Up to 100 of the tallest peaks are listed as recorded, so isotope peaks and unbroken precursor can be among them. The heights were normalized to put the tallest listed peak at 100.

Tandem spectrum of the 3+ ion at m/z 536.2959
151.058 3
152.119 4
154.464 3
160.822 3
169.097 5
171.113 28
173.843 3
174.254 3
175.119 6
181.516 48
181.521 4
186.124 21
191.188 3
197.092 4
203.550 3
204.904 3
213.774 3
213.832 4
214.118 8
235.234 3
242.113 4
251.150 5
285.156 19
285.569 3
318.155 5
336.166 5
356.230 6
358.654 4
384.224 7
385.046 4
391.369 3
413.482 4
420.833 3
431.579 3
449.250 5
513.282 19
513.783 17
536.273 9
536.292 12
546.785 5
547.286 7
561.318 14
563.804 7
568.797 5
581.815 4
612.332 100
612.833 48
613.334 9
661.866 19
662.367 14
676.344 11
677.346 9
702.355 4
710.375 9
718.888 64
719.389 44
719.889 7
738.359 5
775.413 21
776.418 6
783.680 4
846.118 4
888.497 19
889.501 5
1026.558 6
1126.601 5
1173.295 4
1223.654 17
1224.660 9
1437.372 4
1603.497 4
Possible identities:
#1 AVNVPTHLVDC(+57.02)LLR	99%
PTMs: carbamidomethylation on C11; Chemical formula: C70H119N21O20S; Calculated mass: 1605.8661 Da; Precursor error: -0.1 ppm; Matched intensity: 75%; Cleavages seen: 10 of 13; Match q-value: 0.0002; From protein: RmlD-like substrate binding domain-containing protein (CHLRE_17g718250v5, A0A2K3CQ43); Position in protein: 89-102; Precursor neutral mass: 1605.866 Da; Order not shown by the fragments: A1-V2, C11-L13
Annotation:
  171.113 b2
  175.119 y1
  186.124 internal VN-CO
  214.118 internal VN
  251.150 internal HL
  285.156 b3
  318.155 internal PTH-H2O
  336.166 internal PTH
  356.230 a4
  384.224 b4
  449.250 internal PTHL
  513.282 y8++
  513.783 y8++ isotope
  561.318 y4
  563.804 y9++
  612.332 y10++
  612.833 y10++ isotope
  613.334 y10++ 2nd isotope
  661.866 y11++
  662.367 y11++ isotope
  676.344 y5
  677.346 y5 isotope
  702.355 b7-NH3
  710.375 y12-NH3++
  718.888 y12++
  719.389 y12++ isotope
  719.889 y12++ 2nd isotope
  775.413 y6
  776.418 y6 isotope
  888.497 y7
  889.501 y7 isotope
  1126.601 y9
  1223.654 y10
  1224.660 y10 isotope

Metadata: Sample species: Chlamydomonas reinhardtii. The sample: strain: CC-4422 (dhc1b-3, mt+); genotype: dhc1b-3 temperature-sensitive dynein-2 heavy chain mutant; material: cilia; treatment: 34 °C for 10 hours, in situ DSSO cross-linking; medium: Tris-acetate-phosphate (TAP); extract: DSSO cross-linked peptides, size exclusion chromatography fraction; fraction: SEC C4. The peptides result from digestion with trypsin. The measurements were made on Orbitrap Eclipse.